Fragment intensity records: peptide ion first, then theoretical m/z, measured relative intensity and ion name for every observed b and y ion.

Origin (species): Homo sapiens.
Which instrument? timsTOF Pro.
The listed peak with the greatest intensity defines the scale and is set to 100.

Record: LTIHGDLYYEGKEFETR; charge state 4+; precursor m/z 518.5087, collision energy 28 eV
328.223 51 b3
433.722 94 y7++
465.282 71 b4
498.243 53 y8++
552.278 50 y4
637.330 90 b6
681.320 100 y5
750.414 52 b7
809.415 72 y6
866.437 43 y7
913.478 8 b8
995.479 73 y8

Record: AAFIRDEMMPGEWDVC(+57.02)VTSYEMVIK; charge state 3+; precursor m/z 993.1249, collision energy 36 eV
260.197 47 y2
615.299 42 y10++
619.348 35 y5
664.833 44 y11++
803.405 38 b7
815.386 32 y13++
825.358 44 b14++
874.892 35 b15++
934.445 54 b8
956.945 48 y16++
970.491 100 y8
1065.486 63 b9
1069.560 49 y9
1229.590 49 y10
1310.055 39 b22++

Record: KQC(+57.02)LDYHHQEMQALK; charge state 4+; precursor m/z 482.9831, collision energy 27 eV
257.161 80 b2
331.234 62 y3
417.191 60 b3
459.293 78 y4
541.745 39 b8++
561.280 53 y9++
590.333 72 y5
605.775 82 b9++
642.811 100 y10++
645.302 50 b5
670.296 83 b10++
719.376 57 y6
847.434 39 y7
945.425 42 b7

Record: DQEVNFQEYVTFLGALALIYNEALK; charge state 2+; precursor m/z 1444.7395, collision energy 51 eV
331.234 84 y3
373.135 77 b3
737.383 73 y6
963.551 68 y8
990.416 52 b8
1034.588 100 y9
1153.480 33 b9

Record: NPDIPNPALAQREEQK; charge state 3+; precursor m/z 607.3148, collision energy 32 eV
212.103 100 b2
327.130 77 b3
345.182 56 y5++
404.214 68 y3
440.214 41 b4
536.791 54 y9++
537.267 37 b5
585.317 68 y10++
642.339 65 y11++
651.310 58 b6
689.358 30 y5
690.865 100 y12++
747.407 79 y13++
804.921 38 y14++
817.416 46 y6
888.453 20 y7
1001.537 60 y8
1003.521 17 b10
1072.575 39 y9
1169.627 7 y10

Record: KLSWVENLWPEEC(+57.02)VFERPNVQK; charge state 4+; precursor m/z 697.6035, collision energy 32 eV
242.186 32 b2
371.222 28 y6++
374.240 20 y3
485.771 49 b8++
488.283 11 y4
515.298 38 b4
558.812 25 y9++
578.811 36 b9++
585.336 34 y5
614.366 19 b5
638.827 41 y10++
703.348 30 y11++
741.437 29 y6
743.409 17 b6
767.870 61 y12++
816.396 100 y13++
836.395 27 b13++
857.452 30 b7
909.436 26 y14++
965.978 19 y15++
970.536 37 b8
1017.548 6 y8
1087.520 18 y17++
1116.616 8 y9
1156.615 15 b9
1276.647 9 y10

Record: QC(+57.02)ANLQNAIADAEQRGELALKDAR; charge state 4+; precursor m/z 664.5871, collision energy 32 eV
246.156 62 y2
289.096 6 b2
361.183 32 y3
474.177 18 b4
489.278 61 y4
587.261 60 b5
602.362 37 y5
628.857 66 y11++
673.399 66 y6
693.378 57 y12++
715.319 43 b6
728.897 100 y13++
786.410 37 y14++
786.483 27 y7
821.929 99 y15++
878.471 91 y16++
900.399 23 b8
913.990 50 y17++
915.526 35 y8
971.011 45 y18++
972.547 50 y9
1035.040 45 y19++

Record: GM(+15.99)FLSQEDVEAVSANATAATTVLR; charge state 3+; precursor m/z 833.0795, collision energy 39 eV
330.706 80 y6++
352.133 20 b3
387.271 30 y3
452.267 47 y9++
465.217 50 b4
488.319 57 y4
552.249 65 b5
589.367 46 y5
660.404 35 y6
673.375 54 y14++
731.441 23 y7
787.431 28 y16++
809.350 56 b7
832.489 100 y8
903.526 29 y9
924.377 31 b8
973.495 42 y19++
1017.569 74 y10
1023.445 52 b9
1088.606 48 y11
1152.488 32 b10
1175.638 51 y12
1223.525 21 b11
1322.593 17 b12

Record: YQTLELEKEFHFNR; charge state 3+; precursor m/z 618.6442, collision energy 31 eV
289.162 71 y2
292.129 82 b2
393.177 55 b3
436.230 57 y3
489.251 53 y7++
553.773 60 y8++
573.289 47 y4
610.315 37 y9++
720.358 30 y5
731.378 63 y11++
781.902 100 y12++
783.385 38 b12++
849.400 31 y6
977.495 39 y7

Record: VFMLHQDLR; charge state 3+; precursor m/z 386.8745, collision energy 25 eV
288.203 61 y2
334.677 76 y5++
391.219 49 y6++
403.230 53 y3
436.210 63 b7++
456.740 65 y7++
530.274 68 y8++
531.289 76 y4
668.347 99 y5
781.432 100 y6

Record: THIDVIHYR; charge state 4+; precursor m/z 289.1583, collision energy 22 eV
239.114 80 b2
338.182 100 y2
467.225 99 b4
475.241 90 y3
588.325 66 y4
687.394 62 y5

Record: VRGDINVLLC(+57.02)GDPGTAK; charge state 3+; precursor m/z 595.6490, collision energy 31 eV
319.198 14 y3
328.180 21 b6++
377.714 23 b7++
403.179 28 y8++
428.225 14 b4
459.721 25 y9++
473.272 100 y5
541.309 19 b5
588.299 17 y6
645.320 32 y7
655.352 53 b6
754.421 43 b7
765.385 26 y15++
805.351 22 y8
867.505 12 b8
918.435 21 y9
980.589 15 b9
1244.630 15 y12

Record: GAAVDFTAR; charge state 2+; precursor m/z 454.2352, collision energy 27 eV
347.204 23 y3
414.198 14 b5
494.272 21 y4
609.299 100 y5
708.367 55 y6
779.405 65 y7

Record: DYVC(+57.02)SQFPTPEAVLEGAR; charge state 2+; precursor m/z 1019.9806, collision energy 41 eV
279.098 78 b2
378.166 100 b3
538.197 75 b4
545.304 42 y5
625.229 62 b5
644.373 58 y6
715.410 66 y7
753.287 82 b6
900.356 67 b7
941.505 47 y9
1139.605 81 y11
1286.674 16 y12
1414.733 78 y13